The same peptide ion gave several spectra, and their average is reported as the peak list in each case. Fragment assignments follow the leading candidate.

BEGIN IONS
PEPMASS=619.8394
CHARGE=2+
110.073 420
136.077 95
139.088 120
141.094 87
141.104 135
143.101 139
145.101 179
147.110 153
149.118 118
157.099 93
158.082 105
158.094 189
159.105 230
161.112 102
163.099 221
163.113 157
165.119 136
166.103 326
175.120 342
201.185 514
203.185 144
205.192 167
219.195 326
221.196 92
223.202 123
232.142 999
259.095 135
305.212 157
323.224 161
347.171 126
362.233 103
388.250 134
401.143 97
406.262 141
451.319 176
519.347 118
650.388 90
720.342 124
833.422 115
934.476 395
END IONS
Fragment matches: 158.094: y1-NH3; 175.120: y1; 232.142: y2; 305.212: tag ion; 347.171: y3; 406.262: b1; 519.347: b2; 650.388: b3; 720.342: y6; 833.422: y7
Best candidate: [iTRAQ8plex]-TIMLEDGR [99%]
Backbone bonds with an ion: 6 of 7 | Stretches of unproven order: L4-E5

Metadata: Sample source (organism): Escherichia coli. Which fragmentation method? HCD.